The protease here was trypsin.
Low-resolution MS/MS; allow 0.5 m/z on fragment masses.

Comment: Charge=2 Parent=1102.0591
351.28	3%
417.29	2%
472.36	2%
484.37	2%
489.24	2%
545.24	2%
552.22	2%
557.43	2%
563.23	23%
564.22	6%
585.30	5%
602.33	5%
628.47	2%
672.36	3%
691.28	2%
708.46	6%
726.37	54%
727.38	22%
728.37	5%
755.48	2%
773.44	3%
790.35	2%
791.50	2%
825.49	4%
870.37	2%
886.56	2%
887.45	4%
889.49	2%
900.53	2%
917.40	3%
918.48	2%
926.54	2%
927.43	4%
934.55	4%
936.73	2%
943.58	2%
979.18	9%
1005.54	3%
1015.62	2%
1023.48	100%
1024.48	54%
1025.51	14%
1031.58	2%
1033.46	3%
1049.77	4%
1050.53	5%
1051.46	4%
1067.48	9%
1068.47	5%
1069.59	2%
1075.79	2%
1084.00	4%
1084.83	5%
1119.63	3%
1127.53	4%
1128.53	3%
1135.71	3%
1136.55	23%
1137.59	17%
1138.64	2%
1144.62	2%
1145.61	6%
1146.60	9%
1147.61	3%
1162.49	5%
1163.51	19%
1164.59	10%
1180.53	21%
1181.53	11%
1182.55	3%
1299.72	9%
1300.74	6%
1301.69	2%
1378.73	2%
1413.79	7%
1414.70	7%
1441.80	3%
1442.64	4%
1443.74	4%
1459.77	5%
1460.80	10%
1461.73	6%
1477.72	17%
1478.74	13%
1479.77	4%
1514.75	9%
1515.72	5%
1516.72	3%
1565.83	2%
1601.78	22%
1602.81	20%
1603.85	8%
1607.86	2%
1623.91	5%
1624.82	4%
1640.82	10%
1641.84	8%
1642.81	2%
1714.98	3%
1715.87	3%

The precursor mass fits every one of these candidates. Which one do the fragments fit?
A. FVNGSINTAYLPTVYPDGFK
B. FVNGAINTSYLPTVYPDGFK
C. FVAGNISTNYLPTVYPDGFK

Candidate C, FVAGNISTNYLPTVYPDGFK.

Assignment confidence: secure, 99%
Assignments: 1023.48 y9, 1024.48 y9 M+1, 726.37 y6, 1136.55 y10, 563.23 y5, 727.38 y6 M+1, 1601.78 y14, 1180.53 b11, 1602.81 y14 M+1, 1163.51 b11-NH3, 1137.59 y10 M+1, 1477.72 b14, 1478.74 b14 M+1, 1181.53 b11 M+1, 1460.80 b14-NH3, 1640.82 b15, 1164.59 b11-NH3 M+1, 1299.72 y11, 1514.75 y13, 979.18 y18++, 1067.48 b10, 1641.84 b15 M+1, 1413.79 y12, 1414.70 y12 M+1, 1300.74 y11 M+1, 1461.73 b14-NH3 M+1, 564.22 y5 M+1, 1459.77 b14-H2O, 585.30 b6-NH3, 1050.53 b10-NH3, 602.33 b6, 1068.47 b10 M+1, 1515.72 y13 M+1, 1162.49 b11-H2O, 825.49 y7, 887.45 b9-NH3, 1005.54 y9-H2O, 1715.87 y15 M+1, 351.28 y3, 672.36 b7-NH3, 1119.63 y10-NH3, 773.44 b8-NH3, 1714.98 y15, 926.54 y8, 489.24 b5, 1378.73 b13, 790.35 b8